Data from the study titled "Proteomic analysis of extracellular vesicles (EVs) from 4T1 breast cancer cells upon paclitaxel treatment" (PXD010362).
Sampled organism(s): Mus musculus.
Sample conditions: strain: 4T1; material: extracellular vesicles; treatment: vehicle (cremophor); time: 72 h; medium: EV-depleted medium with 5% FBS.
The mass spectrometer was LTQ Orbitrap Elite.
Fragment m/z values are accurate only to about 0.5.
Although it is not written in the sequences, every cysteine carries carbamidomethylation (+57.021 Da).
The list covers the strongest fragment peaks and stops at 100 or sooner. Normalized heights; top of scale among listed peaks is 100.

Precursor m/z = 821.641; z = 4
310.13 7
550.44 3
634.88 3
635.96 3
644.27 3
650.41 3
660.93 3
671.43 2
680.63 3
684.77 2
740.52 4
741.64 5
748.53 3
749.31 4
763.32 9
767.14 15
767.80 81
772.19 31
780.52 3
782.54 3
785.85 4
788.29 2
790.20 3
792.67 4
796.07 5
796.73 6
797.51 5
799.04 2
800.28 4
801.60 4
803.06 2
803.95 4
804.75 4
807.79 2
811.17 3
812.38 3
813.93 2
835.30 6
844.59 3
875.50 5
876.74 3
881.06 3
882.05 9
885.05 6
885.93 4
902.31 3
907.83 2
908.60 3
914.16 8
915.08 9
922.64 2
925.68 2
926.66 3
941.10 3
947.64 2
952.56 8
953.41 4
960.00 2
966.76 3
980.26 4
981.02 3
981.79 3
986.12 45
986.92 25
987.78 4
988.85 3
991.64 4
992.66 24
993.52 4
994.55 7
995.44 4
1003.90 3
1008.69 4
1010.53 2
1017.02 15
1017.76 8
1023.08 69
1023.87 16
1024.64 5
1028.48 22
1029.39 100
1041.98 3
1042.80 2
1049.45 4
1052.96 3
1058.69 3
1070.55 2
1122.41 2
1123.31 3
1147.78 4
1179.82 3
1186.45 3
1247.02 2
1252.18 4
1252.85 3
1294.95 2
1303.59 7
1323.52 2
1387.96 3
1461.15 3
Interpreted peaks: 310.13 y2, 994.55 y8, 952.56 y24+++, 986.12 y25+++, 1028.48 y26+++, 644.27 b6, 763.32 b7-H2O, 995.44 y8 isotope
Rank 1: TVQTDVHFLKEGCGDDNVCNSNLKLEYK - 99%
Formula: C139H219N39O49S2; Theoretical neutral mass: 3282.5285 Da; Explained intensity: 14%; Protein's organism: Mus musculus; Precursor neutral mass: 3282.535 Da